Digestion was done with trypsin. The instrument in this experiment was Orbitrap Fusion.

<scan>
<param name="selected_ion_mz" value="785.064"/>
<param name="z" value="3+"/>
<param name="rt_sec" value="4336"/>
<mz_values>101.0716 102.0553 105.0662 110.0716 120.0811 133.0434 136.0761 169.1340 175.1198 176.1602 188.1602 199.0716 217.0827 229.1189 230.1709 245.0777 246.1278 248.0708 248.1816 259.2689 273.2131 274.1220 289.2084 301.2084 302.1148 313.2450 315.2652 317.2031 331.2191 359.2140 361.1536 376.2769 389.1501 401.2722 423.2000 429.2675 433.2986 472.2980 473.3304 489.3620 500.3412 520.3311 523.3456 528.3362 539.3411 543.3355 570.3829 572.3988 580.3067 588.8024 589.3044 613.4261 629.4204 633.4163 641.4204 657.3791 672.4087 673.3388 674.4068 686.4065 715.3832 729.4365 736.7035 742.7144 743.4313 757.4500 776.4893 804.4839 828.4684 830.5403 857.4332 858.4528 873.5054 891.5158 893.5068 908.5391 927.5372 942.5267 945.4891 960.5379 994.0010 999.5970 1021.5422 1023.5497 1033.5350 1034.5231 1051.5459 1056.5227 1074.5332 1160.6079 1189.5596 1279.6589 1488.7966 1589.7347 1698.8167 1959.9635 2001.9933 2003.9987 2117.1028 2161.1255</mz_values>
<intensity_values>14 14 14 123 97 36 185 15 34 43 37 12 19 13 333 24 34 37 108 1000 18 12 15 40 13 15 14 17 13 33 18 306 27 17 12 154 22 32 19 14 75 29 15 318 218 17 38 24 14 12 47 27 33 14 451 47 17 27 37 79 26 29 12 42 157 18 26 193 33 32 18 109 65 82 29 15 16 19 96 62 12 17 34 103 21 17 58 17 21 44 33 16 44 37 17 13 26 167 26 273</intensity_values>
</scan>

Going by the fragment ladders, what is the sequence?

With a charge of 3+, the precursor at m/z 785.064 amounts to 2352.170 Da as a neutral molecule.

Here is the y series, read from the C-terminus and starting from water plus a proton (19.018):
y1 376.2769: +357.2591 = K(+229.16)
y2 539.3411: +163.0642 = Y
y3 686.4065: +147.0654 = F
y4 743.4313: +57.0248 = G
y5 858.4528: +115.0215 = a gap consistent with D
y6 945.4891: +87.0363 = S
y7 1074.5332: +129.0441 = E
y8 1189.5596: +115.0264 = D
Step from the last y ion to MH+: 1163.62 = a stretch of undetermined residues

For the b series, read from the N-terminus and start from a proton (1.007):
b1 301.2084: +300.2011 = A with the terminal +229.16
b2 429.2675: +128.0591 = Q
b3 528.3362: +99.0687 = V
b4 641.4204: +113.0842 = L/I
b5 804.4839: +163.0635 = Y
b6 891.5158: +87.0319 = S
b7 1051.5459: +160.0301 = C(+57.02)
b9 1279.6589: +228.1130 = tentatively D + L/I, or E + V, or M + P, order unknown

Across the two ladders, b 1051.5459 to the complement of y 1189.5596: 113.08 = L/I

Partial sequence: (+229.16)-AQVLYSC(+57.02)LDES[115.0215]GFYK(+229.16). Mass does not tell L from I, so L stands for either.

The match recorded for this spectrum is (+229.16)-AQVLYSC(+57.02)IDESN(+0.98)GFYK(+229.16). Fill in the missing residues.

The gap of 115.0215 is N(+0.98), calculated 115.027.
The whole peptide comes to 2352.171 Da, against 2352.170 measured.

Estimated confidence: 99%
Assignments:
101.0716  imm. Q
102.0553  imm. E
120.0811  imm. F
133.0434  imm. C(cam)
136.0761  imm. Y
199.0716  int ES-H2O
217.0827  int ES
229.1189  int ID
230.1709  whole tag
245.0777  int DE
246.1278  int C(+57.02)I-CO
248.0708  int SC(+57.02)
273.2131  a1
274.1220  int C(+57.02)I
301.2084  b1
361.1536  int SC(+57.02)I
376.2769  y1
389.1501  int C(+57.02)ID
401.2722  a2
429.2675  b2
500.3412  a3
528.3362  b3
539.3411  y2
613.4261  a4
641.4204  b4
686.4065  y3
743.4313  y4
776.4893  a5
804.4839  b5
858.4528  y5
873.5054  b6-H2O
891.5158  b6
945.4891  y6
1023.5497  a7
1033.5350  b7-H2O
1034.5231  b7-NH3
1051.5459  b7
1056.5227  y7-H2O
1074.5332  y7
1189.5596  y8
1279.6589  b9